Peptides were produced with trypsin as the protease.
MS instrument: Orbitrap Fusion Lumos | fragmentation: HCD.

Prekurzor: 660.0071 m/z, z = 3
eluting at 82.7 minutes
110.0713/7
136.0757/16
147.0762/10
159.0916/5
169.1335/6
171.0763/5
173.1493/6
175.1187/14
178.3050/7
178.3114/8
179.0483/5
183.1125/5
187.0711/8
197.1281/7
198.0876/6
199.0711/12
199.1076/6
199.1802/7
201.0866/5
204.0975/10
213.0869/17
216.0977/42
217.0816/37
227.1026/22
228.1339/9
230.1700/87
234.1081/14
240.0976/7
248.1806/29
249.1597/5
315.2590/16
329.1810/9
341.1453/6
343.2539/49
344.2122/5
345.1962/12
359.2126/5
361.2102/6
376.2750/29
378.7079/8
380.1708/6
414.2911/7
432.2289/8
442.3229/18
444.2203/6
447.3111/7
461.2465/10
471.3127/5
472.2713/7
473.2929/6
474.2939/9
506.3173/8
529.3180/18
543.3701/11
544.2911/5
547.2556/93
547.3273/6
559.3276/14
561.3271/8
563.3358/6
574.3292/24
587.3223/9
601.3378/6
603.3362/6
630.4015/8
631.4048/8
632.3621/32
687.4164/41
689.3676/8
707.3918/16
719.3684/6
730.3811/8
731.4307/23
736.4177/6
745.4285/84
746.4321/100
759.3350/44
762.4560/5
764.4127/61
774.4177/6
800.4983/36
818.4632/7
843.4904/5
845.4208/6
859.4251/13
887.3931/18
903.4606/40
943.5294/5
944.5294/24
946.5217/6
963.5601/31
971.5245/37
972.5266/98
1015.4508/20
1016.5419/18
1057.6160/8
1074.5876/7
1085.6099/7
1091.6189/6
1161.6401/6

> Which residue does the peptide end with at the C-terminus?
Arginine, symbol R.

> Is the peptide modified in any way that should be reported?
Yes, a TMT 6/10/11-plex tag on the N-terminus.

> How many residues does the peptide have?
15 residues in total.

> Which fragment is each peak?
136.08 = immonium Y, 175.12 = y1, 230.17 = whole tag, 329.18 = LNT internal, 341.15 = PDQ internal, 344.21 = y6++, 432.23 = b2, 444.22 = y4-NH3, 461.25 = y4, 547.26 = b3, 574.33 = y5, 601.34 = y10-H2O++, 687.42 = y6, 759.34 = b5, 800.50 = y7, 887.39 = b6, 963.56 = y8, 1015.45 = b7, 1074.59 = y9-NH3, 1091.62 = y9

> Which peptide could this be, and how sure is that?
  [+229.1629]-SDDPDQQYLILNTAR: 0.98

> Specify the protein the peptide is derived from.
Vacuolar protein sorting-associated protein 35 (Vps35, Q9EQH3), residues 500 to 514.

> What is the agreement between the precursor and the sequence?
The m/z should be 660.0075 in theory, so the error is -0.6 ppm.

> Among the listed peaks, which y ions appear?
y1, y4, y5, y6, y7, y8 and y9.